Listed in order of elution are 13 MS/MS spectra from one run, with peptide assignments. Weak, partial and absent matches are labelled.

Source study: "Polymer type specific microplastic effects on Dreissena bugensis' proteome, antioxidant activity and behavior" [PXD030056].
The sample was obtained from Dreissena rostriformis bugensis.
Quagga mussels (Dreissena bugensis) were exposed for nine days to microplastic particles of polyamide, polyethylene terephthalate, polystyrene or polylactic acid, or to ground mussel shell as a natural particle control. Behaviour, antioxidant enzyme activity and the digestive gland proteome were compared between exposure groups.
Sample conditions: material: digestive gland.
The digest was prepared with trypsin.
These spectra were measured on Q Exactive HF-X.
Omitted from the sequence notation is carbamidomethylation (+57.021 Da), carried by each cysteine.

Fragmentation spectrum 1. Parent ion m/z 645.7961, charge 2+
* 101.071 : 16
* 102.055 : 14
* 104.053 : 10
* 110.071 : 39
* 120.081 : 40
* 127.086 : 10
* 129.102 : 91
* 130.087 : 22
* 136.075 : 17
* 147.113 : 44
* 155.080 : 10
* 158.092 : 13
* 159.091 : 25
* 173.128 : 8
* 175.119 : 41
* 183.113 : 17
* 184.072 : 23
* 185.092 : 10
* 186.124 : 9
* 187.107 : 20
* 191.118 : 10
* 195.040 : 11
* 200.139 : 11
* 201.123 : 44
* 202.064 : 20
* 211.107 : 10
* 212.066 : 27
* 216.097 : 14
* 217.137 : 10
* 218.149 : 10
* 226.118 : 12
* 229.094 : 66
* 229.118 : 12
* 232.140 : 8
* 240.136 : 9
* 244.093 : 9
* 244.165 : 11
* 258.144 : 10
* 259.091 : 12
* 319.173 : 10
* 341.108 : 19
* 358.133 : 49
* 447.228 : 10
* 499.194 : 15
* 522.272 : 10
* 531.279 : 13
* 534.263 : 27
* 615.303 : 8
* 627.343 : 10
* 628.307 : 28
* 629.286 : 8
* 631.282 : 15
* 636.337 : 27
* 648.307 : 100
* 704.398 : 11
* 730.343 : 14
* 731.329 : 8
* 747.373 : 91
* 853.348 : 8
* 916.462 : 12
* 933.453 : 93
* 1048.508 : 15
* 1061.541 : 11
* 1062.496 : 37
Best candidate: NNEWVNSQSGR
Estimated confidence: 0.99
Mods: none
Molecular formula: C52H79N19O20
Intensity explained: 48%
Residues the ladder does not order: none
Peak identities: 175.119 [y1]; 232.140 [y2]; 319.173 [y3]; 447.228 [y4]; 534.263 [y5]; 648.307 [y6]; 747.373 [y7]; 933.453 [y8]; 1062.496 [y9]; 229.094 [b2]; 358.133 [b3]; 158.092 [y1-NH3]; 631.282 [y6-NH3]; 730.343 [y7-NH3]; 212.066 [b2-NH3]; 341.108 [b3-NH3]; 216.097 [internal SQ]; 244.093 [internal NE]; 101.071 [immonium Q]; 102.055 [immonium E]; 159.091 [immonium W]

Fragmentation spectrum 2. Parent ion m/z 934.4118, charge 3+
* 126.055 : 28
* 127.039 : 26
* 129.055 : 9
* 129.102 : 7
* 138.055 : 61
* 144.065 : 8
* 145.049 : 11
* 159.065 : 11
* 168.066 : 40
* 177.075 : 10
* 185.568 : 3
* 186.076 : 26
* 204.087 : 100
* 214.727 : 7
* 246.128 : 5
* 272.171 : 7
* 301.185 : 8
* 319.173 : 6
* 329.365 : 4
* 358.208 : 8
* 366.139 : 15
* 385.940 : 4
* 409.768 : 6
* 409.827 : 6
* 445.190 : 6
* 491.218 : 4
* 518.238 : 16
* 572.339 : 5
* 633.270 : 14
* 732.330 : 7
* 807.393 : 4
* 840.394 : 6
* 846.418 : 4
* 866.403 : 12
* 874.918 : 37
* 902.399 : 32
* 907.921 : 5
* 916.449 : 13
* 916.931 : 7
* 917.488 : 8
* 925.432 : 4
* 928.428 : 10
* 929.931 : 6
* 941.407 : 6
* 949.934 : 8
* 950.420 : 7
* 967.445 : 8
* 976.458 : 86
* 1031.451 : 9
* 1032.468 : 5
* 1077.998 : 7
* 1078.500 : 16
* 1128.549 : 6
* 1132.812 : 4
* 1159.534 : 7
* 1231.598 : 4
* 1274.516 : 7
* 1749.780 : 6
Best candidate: FPDRPANDKSPTEAGDAEPAENGDSGR picked at isotope +1
Estimated confidence: 0.45
Alternatives: FPDRPAN[Deamidated]DKSPTEAGDAEPAENGDSGR - 0.15
The 1 Da shift has two readings: isotope or deamidation.
Peak identities (best match): 319.173 [y3]; 491.218 [y5]; 902.399 [y9]; 1031.451 [y10]; 1274.516 [y13]; 1128.549 [b10]; 949.934 [b18++]; 941.407 [b18-NH3++]; 928.428 [p-NH3+++]

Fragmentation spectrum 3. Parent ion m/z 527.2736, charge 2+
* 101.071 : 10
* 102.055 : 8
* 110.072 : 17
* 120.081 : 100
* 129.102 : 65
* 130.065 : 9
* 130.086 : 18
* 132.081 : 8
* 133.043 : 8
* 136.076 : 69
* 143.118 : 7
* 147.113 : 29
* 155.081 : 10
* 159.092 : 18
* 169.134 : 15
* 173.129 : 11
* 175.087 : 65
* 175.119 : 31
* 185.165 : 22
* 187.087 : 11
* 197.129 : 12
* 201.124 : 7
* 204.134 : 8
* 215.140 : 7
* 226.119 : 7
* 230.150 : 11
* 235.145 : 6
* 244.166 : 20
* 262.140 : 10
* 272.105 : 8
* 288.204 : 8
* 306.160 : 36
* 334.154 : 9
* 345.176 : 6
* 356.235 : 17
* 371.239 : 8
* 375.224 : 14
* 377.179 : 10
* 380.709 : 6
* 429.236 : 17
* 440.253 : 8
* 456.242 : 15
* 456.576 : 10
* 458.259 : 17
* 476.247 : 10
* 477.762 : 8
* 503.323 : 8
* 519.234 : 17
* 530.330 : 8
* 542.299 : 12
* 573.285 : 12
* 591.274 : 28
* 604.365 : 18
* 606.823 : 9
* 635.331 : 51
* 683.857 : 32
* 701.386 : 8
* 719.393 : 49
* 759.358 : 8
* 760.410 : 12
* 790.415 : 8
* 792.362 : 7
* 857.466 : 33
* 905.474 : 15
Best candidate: FWDTKLDK picked at isotope +1
Estimated confidence: 0.99
Mods: none
Molecular formula: C50H73N11O14
Intensity explained: 36%
Residues the ladder does not order: none
Peak identities: 147.113 [y1]; 262.140 [y2]; 375.224 [y3]; 503.323 [y4]; 604.365 [y5]; 719.393 [y6]; 905.474 [y7]; 334.154 [b2]; 129.102 [y1-H2O]; 130.086 [y1-NH3]; 701.386 [y6-H2O]; 306.160 [a2]; 345.176 [internal DTK]; 458.259 [internal DTKL]; 120.081 [immonium F]; 159.092 [immonium W]

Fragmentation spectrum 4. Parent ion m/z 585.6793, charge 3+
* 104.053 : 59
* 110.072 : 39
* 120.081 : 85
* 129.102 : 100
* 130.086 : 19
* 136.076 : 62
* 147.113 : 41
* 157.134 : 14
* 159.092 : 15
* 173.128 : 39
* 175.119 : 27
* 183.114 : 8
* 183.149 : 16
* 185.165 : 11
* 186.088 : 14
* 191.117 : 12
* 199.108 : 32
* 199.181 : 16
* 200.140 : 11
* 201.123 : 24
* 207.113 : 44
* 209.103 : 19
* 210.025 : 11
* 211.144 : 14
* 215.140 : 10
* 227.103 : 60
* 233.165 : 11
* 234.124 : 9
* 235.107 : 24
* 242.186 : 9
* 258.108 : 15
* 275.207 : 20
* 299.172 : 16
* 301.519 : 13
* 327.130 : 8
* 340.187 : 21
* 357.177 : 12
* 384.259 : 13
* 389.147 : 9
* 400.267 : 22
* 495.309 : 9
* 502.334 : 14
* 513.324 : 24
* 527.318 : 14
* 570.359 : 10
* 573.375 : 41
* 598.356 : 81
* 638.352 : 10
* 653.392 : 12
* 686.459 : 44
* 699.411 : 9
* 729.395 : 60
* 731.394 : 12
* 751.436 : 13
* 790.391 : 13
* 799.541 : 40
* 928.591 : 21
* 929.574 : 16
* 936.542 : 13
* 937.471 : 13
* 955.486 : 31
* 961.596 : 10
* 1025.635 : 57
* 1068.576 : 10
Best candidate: KLVDAAMPELLANIKK picked at isotope +1
Estimated confidence: 0.99
Mods: none
Molecular formula: C79H140N20O22S
Intensity explained: 51%
Residues the ladder does not order: K1-L2, V3-A5, N13-I14
Peak identities: 147.113 [y1]; 275.207 [y2]; 502.334 [y4]; 573.375 [y5]; 686.459 [y6]; 799.541 [y7]; 400.267 [y7++]; 928.591 [y8]; 1025.635 [y9]; 513.324 [y9++]; 242.186 [b2]; 527.318 [b5]; 598.356 [b6]; 729.395 [b7]; 955.486 [b9]; 1068.576 [b10]; 129.102 [y1-H2O]; 130.086 [y1-NH3]; 937.471 [b9-H2O]; 570.359 [a6]; 258.108 [internal DAA]; 299.172 [internal LAN]; 340.187 [internal PEL]; 357.177 [internal VDAA]; 389.147 [internal DAAM]; 638.352 [internal PELLAN]; 104.053 [immonium M]

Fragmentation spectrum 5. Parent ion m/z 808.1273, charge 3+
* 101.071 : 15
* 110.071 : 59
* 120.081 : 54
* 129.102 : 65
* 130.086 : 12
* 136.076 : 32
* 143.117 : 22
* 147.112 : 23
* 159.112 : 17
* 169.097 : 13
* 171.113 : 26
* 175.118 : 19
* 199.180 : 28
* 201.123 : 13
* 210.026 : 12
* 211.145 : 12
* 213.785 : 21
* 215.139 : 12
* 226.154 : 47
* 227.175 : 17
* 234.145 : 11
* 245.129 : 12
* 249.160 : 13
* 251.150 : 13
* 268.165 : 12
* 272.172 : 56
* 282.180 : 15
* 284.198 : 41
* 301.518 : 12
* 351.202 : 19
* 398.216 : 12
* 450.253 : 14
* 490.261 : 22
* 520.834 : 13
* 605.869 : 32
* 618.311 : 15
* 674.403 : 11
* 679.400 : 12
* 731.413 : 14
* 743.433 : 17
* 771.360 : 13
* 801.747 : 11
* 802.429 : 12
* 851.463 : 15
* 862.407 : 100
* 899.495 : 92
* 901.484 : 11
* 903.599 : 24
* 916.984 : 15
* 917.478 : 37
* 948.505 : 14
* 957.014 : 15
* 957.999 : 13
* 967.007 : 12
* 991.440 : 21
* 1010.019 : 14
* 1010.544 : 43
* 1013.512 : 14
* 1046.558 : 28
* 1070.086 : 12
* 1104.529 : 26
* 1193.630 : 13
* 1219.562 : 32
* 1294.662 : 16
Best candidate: LGLPKPALLHSTFFPALQGAQSK picked at isotope +1
Estimated confidence: 0.99
Mods: none
Molecular formula: C114H181N29O29
Intensity explained: 46%
Residues the ladder does not order: L1-G2, P4-K5, P6-L9, G19-Q21
Peak identities: 147.112 [y1]; 234.145 [y2]; 490.261 [y5]; 618.311 [y6]; 731.413 [y7]; 802.429 [y8]; 899.495 [y9]; 450.253 [y9++]; 1046.558 [y10]; 1193.630 [y11]; 1294.662 [y12]; 957.014 [y18++]; 171.113 [b2]; 284.198 [b3]; 903.599 [b9]; 520.834 [b10++]; 129.102 [y1-H2O]; 130.086 [y1-NH3]; 948.505 [y18-NH3++]; 605.869 [b12-H2O++]; 679.400 [b13-H2O++]; 143.117 [a2]; 268.165 [internal GLP]; 282.180 [internal PAL]; 101.071 [immonium Q]; 110.071 [immonium H]; 120.081 [immonium F]

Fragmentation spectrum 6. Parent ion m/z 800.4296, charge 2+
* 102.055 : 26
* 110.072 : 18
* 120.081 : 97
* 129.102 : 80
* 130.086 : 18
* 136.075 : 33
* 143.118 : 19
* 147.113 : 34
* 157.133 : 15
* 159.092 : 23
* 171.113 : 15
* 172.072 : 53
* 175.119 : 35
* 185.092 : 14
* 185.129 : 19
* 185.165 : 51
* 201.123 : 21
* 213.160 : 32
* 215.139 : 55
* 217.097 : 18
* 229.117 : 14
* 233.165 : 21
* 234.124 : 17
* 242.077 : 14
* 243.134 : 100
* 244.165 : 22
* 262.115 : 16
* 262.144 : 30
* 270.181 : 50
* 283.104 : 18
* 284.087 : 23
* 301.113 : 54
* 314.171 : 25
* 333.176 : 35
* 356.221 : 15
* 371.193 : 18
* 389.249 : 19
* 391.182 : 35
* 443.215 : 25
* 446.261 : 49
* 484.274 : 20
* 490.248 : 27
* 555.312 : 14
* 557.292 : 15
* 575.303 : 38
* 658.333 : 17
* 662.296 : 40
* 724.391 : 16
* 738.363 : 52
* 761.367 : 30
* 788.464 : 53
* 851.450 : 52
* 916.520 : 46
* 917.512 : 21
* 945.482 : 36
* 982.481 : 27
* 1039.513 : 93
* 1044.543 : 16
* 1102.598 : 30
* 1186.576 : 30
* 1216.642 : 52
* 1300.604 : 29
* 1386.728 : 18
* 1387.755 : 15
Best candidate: VE[Methyl]IEAVAIVGDVKDE
Estimated confidence: 0.85
Mods: methylation on E2
Molecular formula: C70H118N16O26
Intensity explained: 18%
Residues the ladder does not order: V1-E2, E4-A5, A7-I8, G10-D11, K13-E15
Peak identities: 391.182 [y3]; 490.248 [y4]; 662.296 [y6]; 761.367 [y7]; 945.482 [y9]; 1044.543 [y10]; 243.134 [b2]; 356.221 [b3]; 215.139 [a2]; 102.055 [immonium E]

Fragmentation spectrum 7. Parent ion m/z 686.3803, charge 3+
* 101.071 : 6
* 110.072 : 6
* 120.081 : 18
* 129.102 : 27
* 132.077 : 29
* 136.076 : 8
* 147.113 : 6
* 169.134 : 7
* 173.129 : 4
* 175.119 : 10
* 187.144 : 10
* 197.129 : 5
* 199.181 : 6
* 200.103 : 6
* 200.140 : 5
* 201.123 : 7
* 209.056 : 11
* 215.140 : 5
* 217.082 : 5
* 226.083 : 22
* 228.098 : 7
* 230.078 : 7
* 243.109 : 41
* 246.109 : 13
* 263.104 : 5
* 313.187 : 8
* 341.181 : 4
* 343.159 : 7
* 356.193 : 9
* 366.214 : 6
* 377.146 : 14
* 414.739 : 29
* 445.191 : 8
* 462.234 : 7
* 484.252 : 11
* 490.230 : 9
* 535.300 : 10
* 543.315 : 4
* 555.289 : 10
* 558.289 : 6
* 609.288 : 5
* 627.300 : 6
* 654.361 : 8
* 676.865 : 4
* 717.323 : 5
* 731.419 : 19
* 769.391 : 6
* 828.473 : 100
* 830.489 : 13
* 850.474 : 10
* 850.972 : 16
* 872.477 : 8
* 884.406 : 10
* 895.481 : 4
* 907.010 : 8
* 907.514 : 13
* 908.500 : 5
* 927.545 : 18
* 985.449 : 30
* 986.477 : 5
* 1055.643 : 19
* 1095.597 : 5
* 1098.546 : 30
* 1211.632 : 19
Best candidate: NQLSELDSIKVPPVFAAAR picked at isotope +2
Estimated confidence: 0.90
Mods: none
Molecular formula: C92H151N25O28
Intensity explained: 50%
Residues the ladder does not order: N1-Q2, S4-I9, P13-V14, F15-A18
Peak identities: 175.119 [y1]; 535.300 [y5]; 731.419 [y7]; 366.214 [y7++]; 828.473 [y8]; 414.739 [y8++]; 927.545 [y9]; 1055.643 [y10]; 850.474 [y16++]; 907.010 [y17++]; 243.109 [b2]; 356.193 [b3]; 226.083 [b2-NH3]; 169.134 [internal VP-CO]; 173.129 [internal LS-CO]; 197.129 [internal VP]; 201.123 [internal LS]; 217.082 [internal SE]; 445.191 [internal SELD]; 101.071 [immonium Q]; 120.081 [immonium F]; 850.972 [y16++ isotope]; 907.514 [y17++ isotope]

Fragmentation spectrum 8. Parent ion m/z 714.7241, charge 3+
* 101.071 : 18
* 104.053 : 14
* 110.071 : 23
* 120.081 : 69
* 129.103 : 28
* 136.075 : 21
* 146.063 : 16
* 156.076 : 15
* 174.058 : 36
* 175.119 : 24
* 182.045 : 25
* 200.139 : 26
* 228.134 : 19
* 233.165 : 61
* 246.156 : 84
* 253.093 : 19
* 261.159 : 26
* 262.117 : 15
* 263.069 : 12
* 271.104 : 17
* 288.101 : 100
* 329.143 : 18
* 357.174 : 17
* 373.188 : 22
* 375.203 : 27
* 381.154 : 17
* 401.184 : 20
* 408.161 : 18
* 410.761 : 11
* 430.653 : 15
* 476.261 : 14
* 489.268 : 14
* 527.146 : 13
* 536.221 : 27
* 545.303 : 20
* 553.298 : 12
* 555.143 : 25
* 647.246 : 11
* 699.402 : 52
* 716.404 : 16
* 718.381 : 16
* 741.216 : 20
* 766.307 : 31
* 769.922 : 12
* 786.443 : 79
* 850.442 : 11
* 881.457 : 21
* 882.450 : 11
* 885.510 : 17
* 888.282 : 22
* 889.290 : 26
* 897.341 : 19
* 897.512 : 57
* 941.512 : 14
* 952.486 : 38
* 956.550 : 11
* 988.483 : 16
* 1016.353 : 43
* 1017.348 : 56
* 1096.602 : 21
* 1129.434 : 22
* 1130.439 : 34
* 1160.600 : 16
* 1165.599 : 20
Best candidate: IFNIDKHIGM[Oxidation]AVAGLLADAR picked at isotope +1
Estimated confidence: 0.99
Mods: oxidation on M10
Molecular formula: C95H157N27O27S
Intensity explained: 31%
Residues the ladder does not order: I1-F2, I4-D5, K6-I8, G9-M10, A13-L15, L16-D18
Peak identities: 175.119 [y1]; 246.156 [y2]; 545.303 [y5]; 786.443 [y8]; 885.510 [y9]; 956.550 [y10]; 1160.600 [y12]; 769.922 [y15++]; 261.159 [b2]; 375.203 [b3]; 1096.602 [y12-CH4SO]; 233.165 [a2]; 228.134 [internal VAG]; 104.053 [immonium M]; 110.071 [immonium H]; 120.081 [immonium F]

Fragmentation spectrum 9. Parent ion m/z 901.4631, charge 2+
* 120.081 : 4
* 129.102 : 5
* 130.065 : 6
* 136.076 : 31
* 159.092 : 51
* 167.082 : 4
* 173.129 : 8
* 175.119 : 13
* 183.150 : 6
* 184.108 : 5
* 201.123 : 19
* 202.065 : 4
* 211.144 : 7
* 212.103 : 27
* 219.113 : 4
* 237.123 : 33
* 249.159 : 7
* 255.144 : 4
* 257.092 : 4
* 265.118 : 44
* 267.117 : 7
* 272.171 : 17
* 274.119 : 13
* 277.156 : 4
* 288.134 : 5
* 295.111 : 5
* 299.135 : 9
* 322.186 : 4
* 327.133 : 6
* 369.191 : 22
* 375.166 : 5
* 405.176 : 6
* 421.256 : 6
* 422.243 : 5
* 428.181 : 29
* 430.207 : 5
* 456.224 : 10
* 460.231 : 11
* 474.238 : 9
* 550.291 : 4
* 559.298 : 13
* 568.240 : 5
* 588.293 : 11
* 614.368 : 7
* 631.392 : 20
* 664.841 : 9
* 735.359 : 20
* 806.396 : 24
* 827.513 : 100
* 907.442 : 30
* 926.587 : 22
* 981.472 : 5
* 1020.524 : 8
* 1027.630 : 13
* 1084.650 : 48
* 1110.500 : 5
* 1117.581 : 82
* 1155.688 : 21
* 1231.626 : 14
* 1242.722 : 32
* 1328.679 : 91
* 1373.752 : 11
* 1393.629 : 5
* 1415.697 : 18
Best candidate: TYYMSAGTVPVPIVFR picked at isotope +1
Estimated confidence: 0.90
Mods: none
Molecular formula: C85H129N19O22S
Intensity explained: 46%
Residues the ladder does not order: T1-Y2, P10-V11, P12-I13
Peak identities: 175.119 [y1]; 322.186 [y2]; 421.256 [y3]; 631.392 [y5]; 827.513 [y7]; 926.587 [y8]; 1027.630 [y9]; 1084.650 [y10]; 1155.688 [y11]; 1242.722 [y12]; 1373.752 [y13]; 265.118 [b2]; 428.181 [b3]; 614.368 [y5-NH3]; 237.123 [a2]; 173.129 [internal TV-CO]; 183.150 [internal PI-CO]; 201.123 [internal TV]; 211.144 [internal PI]; 267.117 [internal YM-CO]; 295.111 [internal YM]; 327.133 [internal YY]; 120.081 [immonium F]; 136.076 [immonium Y]

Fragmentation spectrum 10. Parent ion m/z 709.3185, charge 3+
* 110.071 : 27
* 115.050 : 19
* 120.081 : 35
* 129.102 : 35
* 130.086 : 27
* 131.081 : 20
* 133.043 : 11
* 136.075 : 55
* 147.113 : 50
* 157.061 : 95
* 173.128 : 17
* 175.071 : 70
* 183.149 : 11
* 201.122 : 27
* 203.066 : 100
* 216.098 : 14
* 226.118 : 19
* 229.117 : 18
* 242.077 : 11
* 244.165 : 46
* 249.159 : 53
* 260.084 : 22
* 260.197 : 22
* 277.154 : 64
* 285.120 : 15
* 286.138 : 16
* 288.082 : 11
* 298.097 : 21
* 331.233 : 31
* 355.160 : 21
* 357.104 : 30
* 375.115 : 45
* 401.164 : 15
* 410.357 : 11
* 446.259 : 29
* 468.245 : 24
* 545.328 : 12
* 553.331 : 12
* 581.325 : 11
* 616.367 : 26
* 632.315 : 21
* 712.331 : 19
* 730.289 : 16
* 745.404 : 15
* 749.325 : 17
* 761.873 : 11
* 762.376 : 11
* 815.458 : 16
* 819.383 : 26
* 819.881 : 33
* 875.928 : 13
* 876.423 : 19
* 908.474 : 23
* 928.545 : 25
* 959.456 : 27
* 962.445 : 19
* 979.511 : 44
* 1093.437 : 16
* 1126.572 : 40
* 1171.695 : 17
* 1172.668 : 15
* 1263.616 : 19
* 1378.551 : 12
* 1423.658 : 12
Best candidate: SDGDIDVCHFAYEAVDALK picked at isotope +1
Estimated confidence: 0.90
Mods: only the fixed ones
Molecular formula: C92H137N23O33S
Intensity explained: 63%
Residues the ladder does not order: S1-D2
Peak identities: 147.113 [y1]; 260.197 [y2]; 331.233 [y3]; 446.259 [y4]; 545.328 [y5]; 616.367 [y6]; 745.404 [y7]; 908.474 [y8]; 979.511 [y9]; 1126.572 [y10]; 1263.616 [y11]; 632.315 [y11++]; 1423.658 [y12]; 712.331 [y12++]; 761.873 [y13++]; 819.383 [y14++]; 875.928 [y15++]; 203.066 [b2]; 260.084 [b3]; 375.115 [b4]; 129.102 [y1-H2O]; 130.086 [y1-NH3]; 242.077 [b3-H2O]; 357.104 [b4-H2O]; 175.071 [a2]; 201.122 [internal DI-CO]; 229.117 [internal DI]; 286.138 [internal GDI]; 288.082 [internal DGD]; 298.097 [internal CH]; 401.164 [internal DGDI]; 110.071 [immonium H]; 120.081 [immonium F]; 133.043 [immonium C(cam)]; 136.075 [immonium Y]; 762.376 [y13++ isotope]; 819.881 [y14++ isotope]; 876.423 [y15++ isotope]

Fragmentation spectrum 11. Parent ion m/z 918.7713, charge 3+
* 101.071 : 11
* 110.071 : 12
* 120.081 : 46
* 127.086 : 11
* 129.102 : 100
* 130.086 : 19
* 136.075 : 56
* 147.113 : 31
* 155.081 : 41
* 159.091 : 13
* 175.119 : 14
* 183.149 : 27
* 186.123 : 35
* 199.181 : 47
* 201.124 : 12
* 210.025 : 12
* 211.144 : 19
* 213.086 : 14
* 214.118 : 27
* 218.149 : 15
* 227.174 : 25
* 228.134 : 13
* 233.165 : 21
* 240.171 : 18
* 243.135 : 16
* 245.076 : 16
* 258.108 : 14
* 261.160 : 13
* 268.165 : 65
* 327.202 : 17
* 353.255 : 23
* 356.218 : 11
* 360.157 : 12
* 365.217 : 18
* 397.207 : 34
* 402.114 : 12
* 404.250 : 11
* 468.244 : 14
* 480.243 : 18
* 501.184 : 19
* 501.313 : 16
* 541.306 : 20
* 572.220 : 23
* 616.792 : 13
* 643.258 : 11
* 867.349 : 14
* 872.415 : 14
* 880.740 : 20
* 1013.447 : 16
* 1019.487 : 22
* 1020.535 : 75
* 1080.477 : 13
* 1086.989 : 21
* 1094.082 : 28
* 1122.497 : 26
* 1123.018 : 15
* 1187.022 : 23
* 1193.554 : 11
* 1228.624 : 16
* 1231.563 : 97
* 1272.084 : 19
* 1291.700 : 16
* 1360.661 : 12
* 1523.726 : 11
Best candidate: LPGLEAFMQEN[Deamidated]YKPDFTYQDFAK picked at isotope +1
Estimated confidence: 0.70
Alternatives: LPGLEAFMQ[Deamidated]ENYKPDFTYQDFAK picked at isotope +1 - 0.20
Peak identities (best match): 147.113 [y1]; 218.149 [y2]; 365.217 [y3]; 480.243 [y4]; 872.415 [y7]; 1019.487 [y8]; 1013.447 [y16++]; 1086.989 [y17++]; 1122.497 [y18++]; 1187.022 [y19++]; 1272.084 [y21++]; 880.740 [y22+++]; 211.144 [b2]; 268.165 [b3]; 1231.563 [b11]; 129.102 [y1-H2O]; 130.086 [y1-NH3]; 201.124 [y2-NH3]; 183.149 [a2]; 240.171 [a3]; 360.157 [internal PDF]; 397.207 [internal PGLE]; 468.244 [internal PGLEA]; 101.071 [immonium Q]; 120.081 [immonium F]; 136.075 [immonium Y]

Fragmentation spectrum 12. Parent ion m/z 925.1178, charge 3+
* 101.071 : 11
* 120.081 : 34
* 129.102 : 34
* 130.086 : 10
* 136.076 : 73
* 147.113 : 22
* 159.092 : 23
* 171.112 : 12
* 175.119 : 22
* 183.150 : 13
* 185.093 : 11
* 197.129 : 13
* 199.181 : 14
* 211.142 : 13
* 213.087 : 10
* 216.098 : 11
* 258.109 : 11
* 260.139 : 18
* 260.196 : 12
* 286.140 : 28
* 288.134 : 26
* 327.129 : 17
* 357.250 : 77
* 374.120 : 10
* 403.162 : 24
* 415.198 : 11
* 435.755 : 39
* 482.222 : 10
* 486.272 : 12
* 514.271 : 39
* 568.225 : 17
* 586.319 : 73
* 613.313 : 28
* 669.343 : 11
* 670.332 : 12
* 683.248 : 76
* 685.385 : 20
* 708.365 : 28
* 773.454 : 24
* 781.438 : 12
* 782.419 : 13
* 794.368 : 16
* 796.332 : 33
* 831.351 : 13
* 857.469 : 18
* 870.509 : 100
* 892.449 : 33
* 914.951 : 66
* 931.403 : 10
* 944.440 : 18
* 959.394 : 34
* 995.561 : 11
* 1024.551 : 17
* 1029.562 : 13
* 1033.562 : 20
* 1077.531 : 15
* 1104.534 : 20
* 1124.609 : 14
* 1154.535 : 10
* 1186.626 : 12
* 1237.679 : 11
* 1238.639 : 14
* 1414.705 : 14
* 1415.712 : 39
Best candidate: WTDEELGIPPDEEDIYPPGYVPLK picked at isotope +1
Estimated confidence: 0.90
Mods: none
Molecular formula: C129H186N26O42
Intensity explained: 47%
Residues the ladder does not order: W1-T2, E4-G7, P9-I15, P18-V21
Peak identities: 147.113 [y1]; 260.196 [y2]; 357.250 [y3]; 773.454 [y7]; 870.509 [y8]; 435.755 [y8++]; 1033.562 [y9]; 914.951 [y16++]; 288.134 [b2]; 403.162 [b3]; 831.351 [b7]; 944.440 [b8]; 129.102 [y1-H2O]; 130.086 [y1-NH3]; 260.139 [a2]; 374.120 [internal DEE]; 415.198 [internal YPPG]; 568.225 [internal PPDEE]; 683.248 [internal PPDEED]; 136.076 [immonium Y]; 159.092 [immonium W]

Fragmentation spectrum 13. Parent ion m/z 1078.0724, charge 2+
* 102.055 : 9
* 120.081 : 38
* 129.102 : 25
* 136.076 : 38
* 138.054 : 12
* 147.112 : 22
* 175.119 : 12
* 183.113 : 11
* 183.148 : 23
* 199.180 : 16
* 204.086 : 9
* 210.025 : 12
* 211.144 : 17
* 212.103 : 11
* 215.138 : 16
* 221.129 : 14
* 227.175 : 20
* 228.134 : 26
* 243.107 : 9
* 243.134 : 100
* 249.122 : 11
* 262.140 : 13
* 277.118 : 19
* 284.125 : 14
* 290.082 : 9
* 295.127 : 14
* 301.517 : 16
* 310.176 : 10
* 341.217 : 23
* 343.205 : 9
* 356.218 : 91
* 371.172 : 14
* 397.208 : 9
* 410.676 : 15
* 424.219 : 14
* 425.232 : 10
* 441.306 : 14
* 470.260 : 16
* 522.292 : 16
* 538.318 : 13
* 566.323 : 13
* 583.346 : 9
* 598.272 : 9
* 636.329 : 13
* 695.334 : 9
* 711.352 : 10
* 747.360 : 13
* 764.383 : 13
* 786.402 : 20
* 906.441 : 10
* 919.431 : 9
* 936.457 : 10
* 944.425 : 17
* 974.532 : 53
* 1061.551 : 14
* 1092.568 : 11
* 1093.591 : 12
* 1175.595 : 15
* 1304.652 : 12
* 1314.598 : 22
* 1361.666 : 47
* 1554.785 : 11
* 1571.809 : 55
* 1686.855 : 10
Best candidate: IELLNPLGENSPIQNFLDK picked at isotope +1
Estimated confidence: 0.98
Mods: none
Molecular formula: C97H156N24O31
Intensity explained: 66%
Residues the ladder does not order: I1-E2, L4-N5, P6-L7, P12-I13, F16-L17
Peak identities: 147.112 [y1]; 262.140 [y2]; 522.292 [y4]; 636.329 [y5]; 764.383 [y6]; 974.532 [y8]; 1061.551 [y9]; 1175.595 [y10]; 1304.652 [y11]; 1361.666 [y12]; 1571.809 [y14]; 786.402 [y14++]; 243.134 [b2]; 356.218 [b3]; 583.346 [b5]; 1093.591 [b10]; 129.102 [y1-H2O]; 747.360 [y6-NH3]; 1554.785 [y14-NH3]; 566.323 [b5-NH3]; 215.138 [a2]; 183.148 [internal PL-CO]; 199.180 [internal LL-CO]; 211.144 [internal PL]; 212.103 [internal NP]; 227.175 [internal LL]; 228.134 [internal LN]; 243.107 [internal QN]; 341.217 [internal LLN]; 397.208 [internal PLGE]; 470.260 [internal ELLN]; 102.055 [immonium E]; 120.081 [immonium F]